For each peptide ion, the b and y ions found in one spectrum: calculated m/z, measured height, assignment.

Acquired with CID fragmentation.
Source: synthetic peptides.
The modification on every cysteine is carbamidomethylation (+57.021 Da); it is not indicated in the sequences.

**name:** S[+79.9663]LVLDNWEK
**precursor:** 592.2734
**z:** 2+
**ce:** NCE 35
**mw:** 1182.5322
# MZ,relative abundance [%],annotation
804.389,100.00,y6
380.158,79.00,b3
691.305,38.99,y5
576.278,13.00,y4
903.457,13.00,y7
452.232,9.00,y7^2+
493.242,8.00,b4
462.235,6.00,y3
281.090,5.00,b2
1037.434,5.00,b8
346.156,4.00,y5^2+
276.155,3.00,y2
608.269,2.00,b5
722.312,2.00,b6
908.391,2.00,b7

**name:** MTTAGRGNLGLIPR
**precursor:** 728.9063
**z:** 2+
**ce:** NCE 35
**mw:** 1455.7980
# MZ,relative abundance [%],annotation
1185.641,100.00,b12
839.510,95.31,y8
272.172,45.31,y2
1072.557,45.31,b11
555.361,37.50,y5
618.303,25.00,b6
668.445,20.31,y6
782.488,17.19,y7
959.473,17.19,b10
385.256,15.62,y3
562.338,15.62,y11^2+
498.340,12.50,y4
612.862,12.50,y12^2+
1282.694,12.50,b13
675.324,10.94,b7
526.820,9.38,y10^2+
789.367,9.38,b8
902.451,9.38,b9
663.386,7.81,y13^2+
462.202,4.69,b5
480.240,4.69,b10^2+
395.187,3.12,b8^2+
451.729,3.12,b9^2+
536.782,3.12,b11^2+
1123.669,3.12,y11
420.259,1.56,y8^2+
641.850,1.56,b13^2+
995.611,1.56,y9
1052.632,1.56,y10

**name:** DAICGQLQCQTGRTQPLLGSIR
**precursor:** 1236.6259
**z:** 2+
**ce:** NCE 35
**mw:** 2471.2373
# MZ,relative abundance [%],annotation
1179.112,100.00,y21^2+
755.477,11.00,y7
984.584,8.00,y9
1007.037,6.00,y18^2+
1717.774,6.00,b15
883.536,4.00,y8
1197.706,4.00,y11
1488.668,3.00,b13
432.257,2.00,y4
758.350,2.00,b7
857.954,2.00,y15^2+
978.526,2.00,y17^2+
1140.685,2.00,y10
1143.594,2.00,y20^2+
1174.498,2.00,b10
1589.716,2.00,b14
1927.911,2.00,b17
545.341,1.00,y5
914.497,1.00,y16^2+
1046.439,1.00,b9
1087.052,1.00,y19^2+

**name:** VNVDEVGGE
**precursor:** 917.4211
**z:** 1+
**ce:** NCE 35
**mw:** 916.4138
# MZ,relative abundance [%],annotation
656.325,100.00,b6
557.257,52.00,b5
713.346,45.00,b7
770.368,40.99,b8
704.310,14.00,y7
605.241,13.00,y6
490.214,7.00,y5
428.214,6.00,b4
313.187,4.00,b3
361.172,4.00,y4
818.353,2.00,y8

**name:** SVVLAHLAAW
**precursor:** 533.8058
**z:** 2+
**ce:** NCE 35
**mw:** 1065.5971
# MZ,relative abundance [%],annotation
862.515,100.00,b9
791.477,77.00,b8
460.255,56.98,y4
276.134,42.99,y2
205.097,31.01,y1
440.756,25.00,y8^2+
880.504,25.00,y8
490.290,20.00,y9^2+
781.436,17.00,y7
668.352,16.00,y6
431.761,13.00,b9^2+
187.108,8.00,b2
470.297,8.00,b5
597.314,8.00,y5
607.356,8.00,b6
286.176,5.00,b3
399.260,5.00,b4
720.440,5.00,b7
396.242,4.00,b8^2+
347.171,3.00,y3
391.221,3.00,y7^2+

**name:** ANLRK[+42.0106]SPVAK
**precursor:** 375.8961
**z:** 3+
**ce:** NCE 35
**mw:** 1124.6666
# MZ,relative abundance [%],annotation
470.801,100.00,y8^2+
414.271,70.02,y4
527.822,35.01,y9^2+
356.709,24.00,b6^2+
186.087,16.00,b2
207.639,9.00,y4^2+
313.193,7.00,b5^2+
501.303,6.00,y5
299.171,4.00,b3
455.272,4.00,b4
218.150,3.00,y2
317.218,3.00,y3
490.288,3.00,b9^2+
228.140,2.00,b4^2+
251.155,2.00,y5^2+
336.208,2.00,y6^2+
405.235,2.00,b7^2+
712.410,2.00,b6
147.113,1.00,y1
671.409,1.00,y6

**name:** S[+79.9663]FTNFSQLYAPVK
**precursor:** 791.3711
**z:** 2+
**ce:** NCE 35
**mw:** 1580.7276
# MZ,relative abundance [%],annotation
414.271,100.00,y4
343.234,70.02,y3
905.509,70.02,y8
677.233,48.00,b5
577.334,38.99,y5
1052.578,36.01,y9
690.419,29.00,y6
1168.471,20.00,b9
1239.508,20.00,b10
1166.620,18.99,y10
818.477,16.00,y7
416.122,12.00,b3
634.338,12.00,y11^2+
1267.668,10.00,y11
764.265,8.00,b6
1005.408,8.00,b8
315.074,7.00,b2
707.872,7.00,y12^2+
1435.629,7.00,b12
526.792,6.00,y9^2+
530.165,6.00,b4
892.324,5.00,b7
246.181,2.00,y2

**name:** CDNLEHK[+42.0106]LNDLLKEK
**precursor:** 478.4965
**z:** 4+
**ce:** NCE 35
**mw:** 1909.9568
# MZ,relative abundance [%],annotation
641.280,100.00,b10^2+
470.203,87.01,b7^2+
545.943,75.00,b13^3+
632.234,68.02,b5
517.334,66.02,y4
427.250,50.00,y10^3+
584.316,41.99,y14^3+
571.843,33.01,y9^2+
588.958,33.01,b14^3+
315.713,32.01,y5^2+
583.767,27.00,b9^2+
465.550,26.00,b11^3+
507.959,21.00,y12^3+
404.250,18.99,y3
276.155,18.01,y2
486.790,13.00,y8^2+
640.372,13.00,y10^2+
259.171,12.00,y4^2+
745.445,12.00,y6
373.226,10.00,y6^2+
385.150,10.00,b6^2+
430.248,10.00,y7^2+
503.192,9.00,b4
390.108,8.00,b3
704.893,8.00,y11^2+
526.745,7.00,b8^2+
630.419,7.00,y5
389.513,6.00,b9^3+
761.435,6.00,y12^2+
697.822,4.00,b11^2+
754.364,4.00,b12^2+
147.113,3.00,y1
769.293,3.00,b6
859.488,3.00,y7
249.153,2.00,y6^3+
381.564,2.00,y9^3+
210.811,1.00,y5^3+
324.862,1.00,y8^3+
939.399,1.00,b7
1052.483,1.00,b8